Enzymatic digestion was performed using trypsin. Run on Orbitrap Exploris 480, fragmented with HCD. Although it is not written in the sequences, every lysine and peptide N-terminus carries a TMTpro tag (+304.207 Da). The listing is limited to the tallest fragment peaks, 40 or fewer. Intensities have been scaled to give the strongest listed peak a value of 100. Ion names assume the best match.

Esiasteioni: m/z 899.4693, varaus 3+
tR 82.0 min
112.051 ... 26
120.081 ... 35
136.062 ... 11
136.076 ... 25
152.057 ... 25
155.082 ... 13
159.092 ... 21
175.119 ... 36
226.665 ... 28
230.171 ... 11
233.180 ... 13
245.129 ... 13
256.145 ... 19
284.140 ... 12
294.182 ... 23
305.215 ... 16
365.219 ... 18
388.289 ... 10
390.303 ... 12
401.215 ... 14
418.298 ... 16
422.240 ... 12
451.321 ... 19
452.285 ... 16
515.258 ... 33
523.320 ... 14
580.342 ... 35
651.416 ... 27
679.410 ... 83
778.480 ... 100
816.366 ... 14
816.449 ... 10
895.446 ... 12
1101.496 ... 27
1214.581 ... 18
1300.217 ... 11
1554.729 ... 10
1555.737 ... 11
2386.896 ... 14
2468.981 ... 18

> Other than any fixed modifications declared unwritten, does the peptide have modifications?
Modifications to report: none.

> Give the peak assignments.
120.08 imm(F), 155.08 GP internal, 159.09 imm(W), 175.12 y1+, 256.15 PW-CO internal, 284.14 PW internal, 294.18 VPP internal, 305.22 intact tag, 365.22 PPVA internal, 401.22 y3+, 422.24 PPVAG internal, 452.29 b1+, 515.26 y4+, 523.32 b2+, 580.34 b3+, 651.42 a4+, 679.41 b4+, 778.48 b5+, 816.37 y6+, 1101.50 y9+, 1214.58 y10+, 1554.73 y13+, 1555.74 y13+ iso1

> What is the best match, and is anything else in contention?
FAGVVPPVAGPWLGVEWDNPER
How sure: firm
Competing matches: none